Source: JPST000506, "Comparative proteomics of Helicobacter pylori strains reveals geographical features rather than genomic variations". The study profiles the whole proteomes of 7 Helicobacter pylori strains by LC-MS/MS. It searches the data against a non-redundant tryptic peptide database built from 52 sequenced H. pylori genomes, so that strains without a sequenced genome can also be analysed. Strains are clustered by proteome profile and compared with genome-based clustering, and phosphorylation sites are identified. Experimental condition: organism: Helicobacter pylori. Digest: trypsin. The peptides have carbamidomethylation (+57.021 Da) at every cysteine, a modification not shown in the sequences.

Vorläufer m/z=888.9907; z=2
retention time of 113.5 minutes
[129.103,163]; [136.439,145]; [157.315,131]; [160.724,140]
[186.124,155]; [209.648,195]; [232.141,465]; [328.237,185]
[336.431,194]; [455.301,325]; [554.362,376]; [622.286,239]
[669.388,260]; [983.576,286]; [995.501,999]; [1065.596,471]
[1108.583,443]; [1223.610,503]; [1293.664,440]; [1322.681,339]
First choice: KGAVVVDIGINHLNDGR (probable, 90%)
Mods: none
Chemical formula: C76H129N25O24
Calculated monoisotopic mass: 1775.9642 Da
Error: +1.5 ppm
Matched intensity: 60%
Cleavages seen: 6 of 16
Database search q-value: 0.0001
Observed mass: 1775.967 Da
Annotated peaks:
y2	232.141
y9	995.501
y10	1108.583
y11	1223.610
y12	1322.681
b2	186.124
b5	455.301
b6	554.362
b7	669.388